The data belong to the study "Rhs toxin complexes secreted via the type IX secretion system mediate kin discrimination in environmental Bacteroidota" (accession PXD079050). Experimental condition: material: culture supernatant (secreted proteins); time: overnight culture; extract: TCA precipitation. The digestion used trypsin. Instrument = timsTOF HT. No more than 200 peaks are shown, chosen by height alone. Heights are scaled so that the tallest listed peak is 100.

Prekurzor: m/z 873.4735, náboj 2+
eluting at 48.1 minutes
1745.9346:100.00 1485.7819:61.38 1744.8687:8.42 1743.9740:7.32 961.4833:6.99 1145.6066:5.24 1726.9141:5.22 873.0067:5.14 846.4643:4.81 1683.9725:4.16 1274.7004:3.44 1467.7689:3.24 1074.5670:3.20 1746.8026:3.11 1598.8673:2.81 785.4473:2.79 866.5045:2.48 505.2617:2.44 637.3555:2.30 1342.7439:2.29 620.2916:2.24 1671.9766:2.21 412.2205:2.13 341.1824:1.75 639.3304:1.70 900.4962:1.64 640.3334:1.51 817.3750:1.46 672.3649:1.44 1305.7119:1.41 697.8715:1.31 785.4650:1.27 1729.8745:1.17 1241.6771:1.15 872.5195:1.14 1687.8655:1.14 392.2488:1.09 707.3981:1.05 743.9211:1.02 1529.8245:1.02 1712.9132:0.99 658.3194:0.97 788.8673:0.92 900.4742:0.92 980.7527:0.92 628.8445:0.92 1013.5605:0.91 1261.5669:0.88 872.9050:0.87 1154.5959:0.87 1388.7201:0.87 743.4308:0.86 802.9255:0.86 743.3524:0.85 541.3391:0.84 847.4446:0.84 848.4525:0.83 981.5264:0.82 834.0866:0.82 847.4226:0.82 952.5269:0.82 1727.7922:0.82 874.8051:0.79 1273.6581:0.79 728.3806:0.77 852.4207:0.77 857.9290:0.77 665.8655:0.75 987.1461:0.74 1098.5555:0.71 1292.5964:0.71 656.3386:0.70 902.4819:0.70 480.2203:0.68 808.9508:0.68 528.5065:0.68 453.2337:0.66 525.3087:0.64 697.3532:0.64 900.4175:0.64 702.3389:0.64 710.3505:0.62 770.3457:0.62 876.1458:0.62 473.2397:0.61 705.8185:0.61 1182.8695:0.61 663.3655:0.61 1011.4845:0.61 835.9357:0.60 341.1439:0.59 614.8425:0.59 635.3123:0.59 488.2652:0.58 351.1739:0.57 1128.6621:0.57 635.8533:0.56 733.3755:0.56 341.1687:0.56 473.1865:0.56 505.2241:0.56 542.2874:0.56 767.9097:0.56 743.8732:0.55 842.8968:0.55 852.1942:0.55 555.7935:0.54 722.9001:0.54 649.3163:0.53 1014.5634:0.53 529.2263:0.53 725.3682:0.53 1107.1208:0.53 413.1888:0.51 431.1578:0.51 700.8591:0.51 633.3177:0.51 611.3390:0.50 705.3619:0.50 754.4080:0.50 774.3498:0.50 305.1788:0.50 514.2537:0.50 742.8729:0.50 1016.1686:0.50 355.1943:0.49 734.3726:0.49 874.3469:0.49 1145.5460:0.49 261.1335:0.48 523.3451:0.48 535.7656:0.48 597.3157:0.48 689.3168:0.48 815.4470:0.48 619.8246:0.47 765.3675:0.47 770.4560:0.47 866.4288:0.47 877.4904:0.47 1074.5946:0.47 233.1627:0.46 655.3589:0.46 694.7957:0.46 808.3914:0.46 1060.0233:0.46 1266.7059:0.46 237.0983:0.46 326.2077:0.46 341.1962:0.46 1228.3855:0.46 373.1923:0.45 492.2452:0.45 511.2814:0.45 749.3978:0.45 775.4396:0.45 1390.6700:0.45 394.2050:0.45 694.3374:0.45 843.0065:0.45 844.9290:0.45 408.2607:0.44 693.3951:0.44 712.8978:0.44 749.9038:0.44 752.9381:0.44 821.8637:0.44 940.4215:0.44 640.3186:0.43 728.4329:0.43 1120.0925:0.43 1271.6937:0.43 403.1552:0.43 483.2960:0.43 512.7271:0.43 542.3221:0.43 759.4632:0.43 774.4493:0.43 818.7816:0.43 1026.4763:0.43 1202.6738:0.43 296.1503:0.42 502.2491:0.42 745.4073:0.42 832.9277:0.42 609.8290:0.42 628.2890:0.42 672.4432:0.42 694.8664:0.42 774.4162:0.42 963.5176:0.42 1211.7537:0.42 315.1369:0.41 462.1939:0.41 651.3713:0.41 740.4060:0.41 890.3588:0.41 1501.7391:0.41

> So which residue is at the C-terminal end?
Lysine (K).

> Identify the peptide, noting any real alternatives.
FLPDKAIDLIDEASAK
Estimated confidence: 0.99

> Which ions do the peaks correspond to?
233.1627 = a2; 305.1788 = y3; 341.1824 = internal-PDK; 412.2205 = internal-PDKA; 473.2397 = b4; 505.2617 = y5; 620.2916 = y6; 628.8445 = y12-NH3++; 637.3555 = y12++; 640.3334 = internal-PDKAID; 672.3649 = b6; 694.8664 = y13++; 733.3755 = y7; 734.3726 = y7 isotope; 785.4473 = b7; 846.4643 = y8; 900.4742 = b8; 961.4833 = y9; 1013.5605 = b9; 1014.5634 = b9 isotope; 1074.5670 = y10; 1145.6066 = y11; 1241.6771 = b11; 1388.7201 = y13; 1467.7689 = y14-H2O; 1485.7819 = y14; 1598.8673 = y15; 1745.9346 = p

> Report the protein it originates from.
Chaperone protein ClpB (clpB, A0A3M7TD61), residues 383 to 398.

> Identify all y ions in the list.
y3, y5, y6, y7, y8, y9, y10, y11, y12, y13, y14 and y15.